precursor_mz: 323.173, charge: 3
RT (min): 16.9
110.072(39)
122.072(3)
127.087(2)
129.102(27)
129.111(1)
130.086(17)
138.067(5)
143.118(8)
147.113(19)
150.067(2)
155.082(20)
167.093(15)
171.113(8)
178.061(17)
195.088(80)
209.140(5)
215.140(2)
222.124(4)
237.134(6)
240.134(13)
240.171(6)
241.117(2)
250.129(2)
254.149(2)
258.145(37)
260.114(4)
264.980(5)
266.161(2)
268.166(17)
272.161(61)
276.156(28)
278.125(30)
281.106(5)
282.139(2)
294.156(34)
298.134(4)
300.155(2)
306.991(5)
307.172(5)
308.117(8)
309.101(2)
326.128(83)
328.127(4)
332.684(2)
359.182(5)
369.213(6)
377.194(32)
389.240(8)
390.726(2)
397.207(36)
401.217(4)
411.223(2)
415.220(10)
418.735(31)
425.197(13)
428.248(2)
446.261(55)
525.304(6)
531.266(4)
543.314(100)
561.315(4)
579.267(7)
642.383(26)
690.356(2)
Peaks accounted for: 147.113 is y1 +K, 276.156 is y2 +E, 389.240 is y3 +I, 446.261 is y4 +G, 543.314 is y5 +P, 272.161 is y5 2+, 642.383 is y6 +V, 418.735 is y8 2+ +GH, 326.128 is b3 +MGH, 425.197 is b4 +V, 579.267 is b6 +PG, 129.102 is y1-H2O, 130.086 is y1-NH3, 258.145 is y2-H2O, 428.248 is y4-H2O, 525.304 is y5-H2O, 308.117 is b3-H2O, 298.134 is a3, 127.087 is PG-CO internal, 143.118 is GI-CO internal, 155.082 is PG internal, 167.093 is GH-CO internal, 171.113 is GI internal, 195.088 is GH internal, 209.140 is HV-CO internal, 237.134 is HV internal, 254.149 is VPG internal, 268.166 is PGI internal, 294.156 is GHV internal, 300.155 is GIE internal, 397.207 is PGIE internal, 110.072 is Imm-H
Best candidate: MGHVPGIEK
Match confidence: 0.99
Modified residues: none | Formula: C42H70N12O12S | Matched intensity: 81% | Bonds covered: 7 of 8 | From protein: TraB domain-containing protein (TRABD, Q9H4I3)

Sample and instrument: Biological source: Homo sapiens. Fragmentation was done with HCD.